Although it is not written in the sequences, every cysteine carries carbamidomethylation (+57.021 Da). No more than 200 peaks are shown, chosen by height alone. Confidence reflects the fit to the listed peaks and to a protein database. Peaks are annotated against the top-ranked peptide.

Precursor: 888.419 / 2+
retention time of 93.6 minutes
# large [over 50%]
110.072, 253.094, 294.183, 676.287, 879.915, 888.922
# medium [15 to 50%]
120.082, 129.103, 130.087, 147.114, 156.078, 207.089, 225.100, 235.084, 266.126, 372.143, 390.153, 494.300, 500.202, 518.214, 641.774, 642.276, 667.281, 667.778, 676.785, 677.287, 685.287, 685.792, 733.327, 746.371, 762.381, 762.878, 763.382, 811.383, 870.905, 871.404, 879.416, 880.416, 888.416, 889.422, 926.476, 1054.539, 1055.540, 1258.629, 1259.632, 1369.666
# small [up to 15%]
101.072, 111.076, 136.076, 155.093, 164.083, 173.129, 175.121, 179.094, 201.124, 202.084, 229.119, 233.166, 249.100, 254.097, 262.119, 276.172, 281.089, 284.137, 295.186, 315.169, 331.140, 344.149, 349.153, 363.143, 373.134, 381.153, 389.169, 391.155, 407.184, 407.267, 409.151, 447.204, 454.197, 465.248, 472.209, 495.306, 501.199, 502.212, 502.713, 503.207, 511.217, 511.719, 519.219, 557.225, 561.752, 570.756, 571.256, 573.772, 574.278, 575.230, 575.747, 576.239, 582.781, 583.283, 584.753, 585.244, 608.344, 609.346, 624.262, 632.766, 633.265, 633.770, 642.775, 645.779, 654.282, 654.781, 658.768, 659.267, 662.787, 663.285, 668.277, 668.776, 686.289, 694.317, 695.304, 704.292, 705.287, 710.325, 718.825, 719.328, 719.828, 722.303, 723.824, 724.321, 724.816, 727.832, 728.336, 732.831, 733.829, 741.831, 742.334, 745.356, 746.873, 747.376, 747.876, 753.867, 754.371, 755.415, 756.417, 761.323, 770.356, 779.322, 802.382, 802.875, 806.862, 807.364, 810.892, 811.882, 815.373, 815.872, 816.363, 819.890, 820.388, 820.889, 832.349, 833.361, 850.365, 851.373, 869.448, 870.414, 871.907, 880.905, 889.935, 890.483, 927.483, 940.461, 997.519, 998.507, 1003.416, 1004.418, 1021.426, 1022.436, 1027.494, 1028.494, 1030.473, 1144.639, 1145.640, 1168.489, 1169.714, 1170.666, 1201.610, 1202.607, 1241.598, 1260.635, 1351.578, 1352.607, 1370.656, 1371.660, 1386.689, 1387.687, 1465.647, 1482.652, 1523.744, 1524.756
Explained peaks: 110.072 Imm-H, 294.183 y2, 888.922 prec^2+i, 253.094 b2, 879.915 prec-NH3^2, 676.287 b13-H2O^2, 762.878 y14^2+i, 676.785 b13-H2O^2+i, 147.114 y1, 762.381 y14^2, 129.103 y1-H2O, 879.416 prec-H2O^2, 120.082 Imm-F, 889.422 prec^2+2i, 880.416 prec-NH3^2+i, 888.416 prec^2, 372.143 b3-H2O, 1258.629 y12, 1259.632 y12+i, 390.153 b3, 685.792 b13^2+i, 225.100 a2, 1054.539 y10, 685.287 b13^2, 677.287 b13-H2O^2+2i, 518.214 b4, 500.202 b4-H2O, 494.300 y4, 130.087 y1-NH3, 235.084 b2-H2O, 641.774 b12^2, 763.382 y14^2+2i, 1055.540 y10+i, 266.126 internal HQ, 1369.666 y13-NH3, 926.476 y8, 642.276 b12^2+i, 733.327 b14-NH3^2, 811.383 y15-NH3^2, 407.267 y3, 511.217 b10^2, 820.388 y15^2+i, 686.289 b13^2+2i, 608.344 y5, 722.303 b6, 1387.687 y13+i, 584.753 b11^2, 276.172 y2-H2O, 201.124 internal SL, 295.186 y2+i, 704.292 b6-H2O, 732.831 b14-H2O^2, 927.483 y8+i, 633.265 b12-NH3^2, 819.890 y15^2, 742.334 b14^2+i, 1386.689 y13, 511.719 b10^2+i, 1201.610 y11, 1260.635 y12+2i, 632.766 b12-H2O^2, 381.153 internal N(+0.98)HQ, 755.415 y6, 741.831 b14^2, 850.365 b8, 642.775 b12^2+2i, 502.212 b10-H2O^2, 820.889 y15^2+2i, 1523.744 y14, 557.225 b5-H2O, 733.829 b14-NH3^2+i, 254.097 b2+i, 1168.489 b11, 1021.426 b10, 575.230 b5, 811.882 y15-NH3^2+i, 753.867 y14-NH3^2, 1524.756 y14+i, 1202.607 y11+i, 832.349 b8-H2O, 754.371 y14-NH3^2+i, 262.119 internal NF, 997.519 y9, 810.892 y15-H2O^2, 575.747 b11-H2O^2, 779.322 b7, 815.373 b15^2, 173.129 internal SL-CO, 495.306 y4+i, 391.155 b3+i, 1003.416 b10-H2O, 502.713 b10-H2O^2+i, 349.153 internal FNS, 331.140 internal FNS-H2O, 202.084 internal NS, 851.373 b8+i, 315.169 internal NSL, 1351.578 b13-H2O, 519.219 b4+i, 111.076 Imm-H+i, 1482.652 b14, 815.872 b15^2+i, 761.323 b7-H2O, 807.364 b15-NH3^2+i, 1241.598 y12-NH3, 1465.647 b14-NH3, 1004.418 b10-H2O+i, 1022.436 b10+i, 101.072 Imm-Q, 454.197 b9^2, 609.346 y5+i, 633.770 b12-NH3^2+i, 869.448 y7, 806.862 b15-NH3^2, 756.417 y6+i
Top candidate: HN(+0.98)HQGFGAGNFNSLFK [0.99]
PTMs: deamidation on N2
Molecular formula: C80H110N24O23
Intensity explained: 75%
Protein match: 4-hydroxyphenylpyruvate dioxygenase (HPD, P32754)
Precursor neutral mass: 1774.823 Da
Order taken from the database: none

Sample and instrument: organism=Homo sapiens. Experimental condition: method: Q Exactive, LC-MS/MS. The proteins were cleaved with trypsin. The peptide ions were fragmented by HCD.